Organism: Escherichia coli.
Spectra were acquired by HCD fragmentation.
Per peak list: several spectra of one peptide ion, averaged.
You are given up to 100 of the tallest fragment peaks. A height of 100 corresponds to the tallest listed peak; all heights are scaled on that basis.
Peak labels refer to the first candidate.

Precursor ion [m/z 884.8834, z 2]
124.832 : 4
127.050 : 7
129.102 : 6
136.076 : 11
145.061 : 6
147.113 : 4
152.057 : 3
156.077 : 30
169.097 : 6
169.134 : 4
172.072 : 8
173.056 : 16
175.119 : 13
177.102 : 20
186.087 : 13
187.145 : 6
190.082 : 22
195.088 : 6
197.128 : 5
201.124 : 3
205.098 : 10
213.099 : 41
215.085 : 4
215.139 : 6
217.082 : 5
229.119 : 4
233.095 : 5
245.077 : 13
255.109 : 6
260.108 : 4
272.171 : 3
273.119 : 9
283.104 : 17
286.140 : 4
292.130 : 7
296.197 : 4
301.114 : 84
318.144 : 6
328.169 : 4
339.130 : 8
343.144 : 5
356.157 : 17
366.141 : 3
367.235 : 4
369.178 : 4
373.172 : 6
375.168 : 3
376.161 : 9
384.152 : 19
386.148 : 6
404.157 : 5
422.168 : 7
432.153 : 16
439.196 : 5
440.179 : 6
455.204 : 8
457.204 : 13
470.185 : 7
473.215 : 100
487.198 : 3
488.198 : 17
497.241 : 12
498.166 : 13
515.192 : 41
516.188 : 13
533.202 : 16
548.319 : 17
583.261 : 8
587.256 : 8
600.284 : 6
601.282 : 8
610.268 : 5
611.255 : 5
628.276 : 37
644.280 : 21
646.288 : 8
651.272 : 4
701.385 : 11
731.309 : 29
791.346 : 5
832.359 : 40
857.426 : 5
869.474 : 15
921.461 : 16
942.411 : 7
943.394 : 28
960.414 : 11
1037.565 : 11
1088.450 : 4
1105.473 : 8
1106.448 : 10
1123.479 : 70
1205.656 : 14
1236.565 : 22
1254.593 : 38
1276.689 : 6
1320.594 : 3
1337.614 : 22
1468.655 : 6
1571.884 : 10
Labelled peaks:
- y4, 473.22
- b3, 301.11
- y10, 1123.48
- y2, 213.10
- b5-H2O, 515.19
- y8, 832.36
- b6-H2O, 628.28
- y1, 156.08
- y7, 731.31
- y9-NH3, 943.39
- y12, 1337.61
- y11, 1236.57
- y6, 644.28
- b3-H2O, 283.10
- internal SGNP, 356.16
- b5, 533.20
- b4, 432.15
- b2, 173.06
- internal GQ, 186.09
- b5-H2O iso1, 516.19
- y9, 960.41
- imm(Y), 136.08
- internal MT-CO, 205.10
- y10-NH3, 1106.45
- a3, 273.12
- y3, 376.16
- internal GN, 172.07
- y10-H2O, 1105.47
- y5, 587.26
- b6, 646.29
- y4-H2O, 455.20
- y9-H2O, 942.41
- internal YQ, 292.13
- internal TI-CO, 187.15
- y13, 1468.66
- y2-H2O, 195.09
- internal TI, 215.14
- a2, 145.06
- internal PYG, 318.14
- internal TI-H2O, 197.13
- b7-H2O, 791.35
- internal MT, 233.10
- y11-NH3 2+, 610.27
- a4, 404.16
- internal MT-H2O, 215.09
- internal QM, 260.11
- internal NPY, 375.17
- y12-NH3, 1320.59
Assignment: N(deam)GQMTIYQTSGNPYGH - firm
Molecular formula: C75H109N21O27S
Share of listed intensity explained: 66%
Backbone bonds with an ion: 14 of 15
Order not fixed by the main ion series: N1-G2